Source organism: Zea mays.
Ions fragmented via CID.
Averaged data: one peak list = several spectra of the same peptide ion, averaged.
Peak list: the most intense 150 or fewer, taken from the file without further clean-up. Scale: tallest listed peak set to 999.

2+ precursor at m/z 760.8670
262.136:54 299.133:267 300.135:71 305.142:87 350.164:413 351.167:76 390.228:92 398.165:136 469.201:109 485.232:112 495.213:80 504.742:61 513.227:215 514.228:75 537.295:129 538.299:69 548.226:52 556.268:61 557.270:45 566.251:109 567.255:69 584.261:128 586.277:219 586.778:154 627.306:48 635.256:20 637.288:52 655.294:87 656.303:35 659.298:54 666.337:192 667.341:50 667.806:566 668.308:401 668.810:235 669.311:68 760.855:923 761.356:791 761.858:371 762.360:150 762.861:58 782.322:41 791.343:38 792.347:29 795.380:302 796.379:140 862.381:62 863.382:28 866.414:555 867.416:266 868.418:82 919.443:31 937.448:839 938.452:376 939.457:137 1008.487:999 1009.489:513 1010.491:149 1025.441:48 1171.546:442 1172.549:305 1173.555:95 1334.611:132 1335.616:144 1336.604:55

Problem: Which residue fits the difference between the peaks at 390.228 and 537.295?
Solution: Between the peaks lies a gap of 147.067, matching phenylalanine (F), for which the residue mass is 147.068.

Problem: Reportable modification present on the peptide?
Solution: No, none to report.

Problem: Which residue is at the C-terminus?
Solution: It is lysine (K).

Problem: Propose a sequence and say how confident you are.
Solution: SVYYAAAEEFKDK, probability 0.99

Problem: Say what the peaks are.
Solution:
* 262.136 = y2
* 350.164 = b3
* 351.167 = b3 iso1
* 390.228 = y3
* 398.165 = internal YYA
* 469.201 = internal YYAA
* 485.232 = a4
* 495.213 = b4-18
* 504.742 = y9^2+
* 513.227 = b4
* 514.228 = b4 iso1
* 537.295 = y4
* 538.299 = y4 iso1
* 556.268 = a5
* 557.270 = a5 iso1
* 566.251 = b5-18
* 567.255 = b5-18 iso1
* 584.261 = b5
* 586.277 = y10^2+
* 586.778 = y10^2+ iso1
* 627.306 = a6
* 637.288 = b6-18
* 655.294 = b6
* 656.303 = b6 iso1
* 659.298 = y11-17^2+
* 666.337 = y5
* 667.341 = y5 iso1
* 667.806 = y11^2+
* 668.308 = y11^2+ iso1
* 668.810 = y11^2+ iso2
* 669.311 = y11^2+ iso3
* 760.855 = precursor^2+
* 761.356 = precursor^2+ iso1
* 761.858 = precursor^2+ iso2
* 762.360 = precursor^2+ iso3
* 795.380 = y6
* 796.379 = y6 iso1
* 866.414 = y7
* 867.416 = y7 iso1
* 868.418 = y7 iso2
* 919.443 = y8-18
* 937.448 = y8
* 938.452 = y8 iso1
* 939.457 = y8 iso2
* 1008.487 = y9
* 1009.489 = y9 iso1
* 1010.491 = y9 iso2
* 1171.546 = y10
* 1172.549 = y10 iso1
* 1173.555 = y10 iso2
* 1334.611 = y11
* 1335.616 = y11 iso1
* 1336.604 = y11 iso2

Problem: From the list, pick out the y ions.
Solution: y2, y3, y4, y5, y6, y7, y8, y9, y10 and y11.

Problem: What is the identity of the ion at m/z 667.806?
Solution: The ion y11^2+ accounts for m/z 667.806: the last 11 residues (YYAAAEEFKDK), charge 2+.

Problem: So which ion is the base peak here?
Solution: m/z 1008.487 is due to y9, that is, the last 9 residues (AAAEEFKDK), charge 1+.

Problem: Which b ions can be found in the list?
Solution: b3, b4, b5 and b6.